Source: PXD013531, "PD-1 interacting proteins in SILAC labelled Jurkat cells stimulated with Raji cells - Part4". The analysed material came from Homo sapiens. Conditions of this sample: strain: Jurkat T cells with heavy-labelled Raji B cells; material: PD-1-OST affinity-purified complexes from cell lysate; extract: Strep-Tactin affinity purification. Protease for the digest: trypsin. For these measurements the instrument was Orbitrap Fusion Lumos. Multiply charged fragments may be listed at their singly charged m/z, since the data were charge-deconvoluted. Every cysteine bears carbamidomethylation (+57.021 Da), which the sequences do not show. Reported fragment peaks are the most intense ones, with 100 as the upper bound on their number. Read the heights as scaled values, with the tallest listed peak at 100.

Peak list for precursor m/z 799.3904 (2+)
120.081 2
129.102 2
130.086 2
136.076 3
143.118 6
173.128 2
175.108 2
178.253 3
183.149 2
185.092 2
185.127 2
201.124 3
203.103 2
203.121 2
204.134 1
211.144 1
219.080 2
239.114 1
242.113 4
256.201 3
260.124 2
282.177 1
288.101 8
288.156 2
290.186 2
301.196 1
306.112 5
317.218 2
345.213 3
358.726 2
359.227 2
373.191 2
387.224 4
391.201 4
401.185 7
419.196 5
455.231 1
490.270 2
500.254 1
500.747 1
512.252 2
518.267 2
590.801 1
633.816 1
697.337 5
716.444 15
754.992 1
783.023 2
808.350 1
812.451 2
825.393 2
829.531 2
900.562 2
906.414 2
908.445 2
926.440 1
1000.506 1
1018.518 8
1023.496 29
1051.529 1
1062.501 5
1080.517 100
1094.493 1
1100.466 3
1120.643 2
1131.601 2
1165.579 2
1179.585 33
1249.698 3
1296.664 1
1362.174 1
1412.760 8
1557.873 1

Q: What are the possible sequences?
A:
* MSSLVGPTQSFFMR(+10) | 99%

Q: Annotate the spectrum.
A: y1 (185.127), y5 (697.337), y6 (825.393), y7 (926.440), y8 (1023.496), y8(2+) (512.252), y9 (1080.517), y10 (1179.585), b2 (219.080), b3 (306.112), b4 (419.196), b5 (518.267), y9-H2O (1062.501), b3-H2O (288.101), b4-H2O (401.185), b5-H2O (500.254), a4 (391.201), a5 (490.270), internal SL-CO (173.128), internal SL (201.124), internal SSL (288.156), internal SSLV (387.224), imm(F) (120.081)

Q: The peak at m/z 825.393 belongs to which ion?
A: Ion y6 is the peak at m/z 825.393: the last 6 residues (QSFFMR), charge 1+.

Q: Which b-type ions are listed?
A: b2, b3, b4 and b5.

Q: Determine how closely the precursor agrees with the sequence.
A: That is an error of -0.3 ppm, since the calculated m/z is 799.3907.

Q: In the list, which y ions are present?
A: y1, y5, y6, y7, y8, y9 and y10.